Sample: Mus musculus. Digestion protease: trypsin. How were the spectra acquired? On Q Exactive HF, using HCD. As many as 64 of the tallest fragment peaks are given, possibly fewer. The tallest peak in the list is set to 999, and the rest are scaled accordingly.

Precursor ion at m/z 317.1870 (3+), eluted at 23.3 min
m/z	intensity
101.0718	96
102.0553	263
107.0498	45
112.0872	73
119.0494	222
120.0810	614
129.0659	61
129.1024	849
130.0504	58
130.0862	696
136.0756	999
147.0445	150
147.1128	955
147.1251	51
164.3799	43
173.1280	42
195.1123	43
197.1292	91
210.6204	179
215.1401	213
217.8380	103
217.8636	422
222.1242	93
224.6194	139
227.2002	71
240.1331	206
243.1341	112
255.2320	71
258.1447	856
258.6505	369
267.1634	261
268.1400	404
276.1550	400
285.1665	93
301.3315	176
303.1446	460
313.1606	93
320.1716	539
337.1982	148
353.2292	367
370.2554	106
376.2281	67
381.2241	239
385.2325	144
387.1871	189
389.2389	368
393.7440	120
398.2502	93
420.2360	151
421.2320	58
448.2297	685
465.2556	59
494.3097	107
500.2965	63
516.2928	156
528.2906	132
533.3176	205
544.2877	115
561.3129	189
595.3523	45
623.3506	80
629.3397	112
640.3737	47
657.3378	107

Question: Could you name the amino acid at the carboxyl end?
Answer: The residue is lysine (K).

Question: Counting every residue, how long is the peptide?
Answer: 7 amino acid residues.

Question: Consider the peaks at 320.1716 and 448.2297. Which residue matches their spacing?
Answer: The observed gap, 128.0581, agrees with the residue mass of glutamine (Q), 128.0586.

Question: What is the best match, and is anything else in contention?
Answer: YRQILEK
Reliability: 99%

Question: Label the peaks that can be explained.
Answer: 101.07: Imm-Q, 102.06: Imm-E, 112.09: Imm-R-NH3, 129.10: y1-H2O, 130.09: y1-NH3, 136.08: Imm-Y, 147.11: y1, 215.14: int. LE-CO, 224.62: b3(2+), 243.13: int. LE, 258.14: y2-H2O, 276.16: y2, 285.17: int. RQ, 303.14: b2-NH3, 320.17: b2, 385.23: y6-NH3(2+), 389.24: y3, 393.74: y6(2+), 398.25: int. RQI, 420.24: a3, 448.23: b3, 533.32: a4, 544.29: b4-NH3, 561.31: b4

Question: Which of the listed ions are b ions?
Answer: b2, b3 and b4.

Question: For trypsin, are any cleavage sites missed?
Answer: Missed after R2; count 1.

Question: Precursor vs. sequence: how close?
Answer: With a calculated m/z of 317.1870, the error comes to -0.1 ppm.